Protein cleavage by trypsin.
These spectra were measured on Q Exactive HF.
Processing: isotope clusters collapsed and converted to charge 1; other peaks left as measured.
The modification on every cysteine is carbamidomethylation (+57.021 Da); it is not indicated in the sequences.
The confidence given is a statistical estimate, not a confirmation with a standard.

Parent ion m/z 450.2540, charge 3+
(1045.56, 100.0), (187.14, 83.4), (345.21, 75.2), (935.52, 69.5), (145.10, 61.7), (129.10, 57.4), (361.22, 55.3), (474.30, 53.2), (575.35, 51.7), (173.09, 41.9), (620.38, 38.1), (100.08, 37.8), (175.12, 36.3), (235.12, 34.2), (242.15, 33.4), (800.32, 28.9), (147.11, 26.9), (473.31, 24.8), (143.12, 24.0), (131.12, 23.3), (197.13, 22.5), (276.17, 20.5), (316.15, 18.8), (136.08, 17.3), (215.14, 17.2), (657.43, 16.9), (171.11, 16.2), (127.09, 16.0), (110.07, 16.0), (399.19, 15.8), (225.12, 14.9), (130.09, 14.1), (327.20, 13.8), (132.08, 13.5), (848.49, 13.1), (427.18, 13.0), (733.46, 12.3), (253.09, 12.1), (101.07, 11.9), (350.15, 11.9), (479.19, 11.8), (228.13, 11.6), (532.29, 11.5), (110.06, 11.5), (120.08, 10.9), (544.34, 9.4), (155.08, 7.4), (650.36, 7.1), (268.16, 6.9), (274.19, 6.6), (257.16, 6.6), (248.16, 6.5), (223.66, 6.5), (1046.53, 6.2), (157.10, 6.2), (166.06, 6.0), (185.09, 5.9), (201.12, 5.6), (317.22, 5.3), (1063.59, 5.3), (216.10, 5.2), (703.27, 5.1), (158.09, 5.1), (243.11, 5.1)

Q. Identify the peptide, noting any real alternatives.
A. {"ATIQSDIFKPTK": 0.99}

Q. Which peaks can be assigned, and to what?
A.
ion	m/z
immonium Q	101.07
immonium F	120.08
y1-18	129.10
y1-17	130.09
a2	145.10
y1	147.11
b2-18	155.08
b2	173.09
y2	248.16
b3-18	268.16
int. SDI	316.15
y3-18	327.20
y3	345.21
y4	473.31
y9^2	532.29
y5	620.38
y6	733.46
y7	848.49
y8	935.52
y9-18	1045.56
y9	1063.59

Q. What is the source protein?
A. Isocitrate dehydrogenase [NAD] subunit 1, mitochondrial (BJF96_g6384, A0A2J8BZZ0), residues 31 to 42.

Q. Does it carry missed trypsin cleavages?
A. Count: 0.

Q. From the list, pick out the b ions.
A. b2.